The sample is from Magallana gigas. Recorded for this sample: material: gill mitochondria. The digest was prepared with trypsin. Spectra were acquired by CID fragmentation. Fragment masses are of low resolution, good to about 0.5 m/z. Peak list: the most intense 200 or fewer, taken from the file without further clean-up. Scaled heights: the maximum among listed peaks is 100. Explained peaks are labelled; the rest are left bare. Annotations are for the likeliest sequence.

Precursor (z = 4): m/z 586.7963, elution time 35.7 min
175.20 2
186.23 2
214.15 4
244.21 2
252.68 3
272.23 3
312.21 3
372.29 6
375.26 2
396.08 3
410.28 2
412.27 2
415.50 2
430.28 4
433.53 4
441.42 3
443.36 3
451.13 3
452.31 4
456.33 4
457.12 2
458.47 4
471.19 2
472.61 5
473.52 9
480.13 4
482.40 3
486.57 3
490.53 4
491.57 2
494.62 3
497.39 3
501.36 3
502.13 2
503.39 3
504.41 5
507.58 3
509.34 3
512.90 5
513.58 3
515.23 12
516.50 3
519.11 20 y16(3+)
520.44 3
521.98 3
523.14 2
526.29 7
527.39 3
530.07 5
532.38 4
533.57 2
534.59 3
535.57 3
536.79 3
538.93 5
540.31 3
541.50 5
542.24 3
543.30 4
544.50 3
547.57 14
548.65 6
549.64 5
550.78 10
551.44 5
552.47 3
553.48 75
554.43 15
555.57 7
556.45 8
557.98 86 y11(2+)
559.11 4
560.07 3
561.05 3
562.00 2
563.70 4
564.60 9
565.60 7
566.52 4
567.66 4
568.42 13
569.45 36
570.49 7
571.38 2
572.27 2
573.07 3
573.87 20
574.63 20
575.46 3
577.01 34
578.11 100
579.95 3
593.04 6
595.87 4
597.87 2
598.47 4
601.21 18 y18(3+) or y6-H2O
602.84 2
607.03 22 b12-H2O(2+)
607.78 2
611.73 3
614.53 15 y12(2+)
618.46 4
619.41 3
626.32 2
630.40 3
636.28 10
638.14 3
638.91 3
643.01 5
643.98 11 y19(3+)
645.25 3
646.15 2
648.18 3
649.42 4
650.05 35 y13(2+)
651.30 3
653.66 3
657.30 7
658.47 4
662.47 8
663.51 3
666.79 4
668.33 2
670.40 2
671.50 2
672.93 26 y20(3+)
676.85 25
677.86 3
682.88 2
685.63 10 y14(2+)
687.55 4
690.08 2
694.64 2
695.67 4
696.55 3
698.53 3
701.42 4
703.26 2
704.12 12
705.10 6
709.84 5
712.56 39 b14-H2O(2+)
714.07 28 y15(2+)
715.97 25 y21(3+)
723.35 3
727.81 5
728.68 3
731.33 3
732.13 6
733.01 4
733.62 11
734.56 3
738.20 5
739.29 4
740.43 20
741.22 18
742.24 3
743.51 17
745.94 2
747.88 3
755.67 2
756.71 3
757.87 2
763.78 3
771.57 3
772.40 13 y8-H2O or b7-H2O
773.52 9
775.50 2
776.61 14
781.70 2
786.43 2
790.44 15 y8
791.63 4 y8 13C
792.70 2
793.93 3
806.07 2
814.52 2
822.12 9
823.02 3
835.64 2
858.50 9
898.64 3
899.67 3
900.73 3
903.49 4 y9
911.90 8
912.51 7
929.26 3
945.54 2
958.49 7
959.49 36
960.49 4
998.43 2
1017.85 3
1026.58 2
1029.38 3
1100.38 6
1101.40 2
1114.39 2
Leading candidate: QAESQMDKGAALPNLGNDAASKK (confident, 99%)
Modified residues: none
Monoisotopic mass: 2343.1489 Da
Error: +3.1 ppm
Matched intensity: 25%
Precursor neutral mass: 2343.156 Da
Stretches of unproven order: Q1-A2, Q5-D7, P13-N14, G16-K23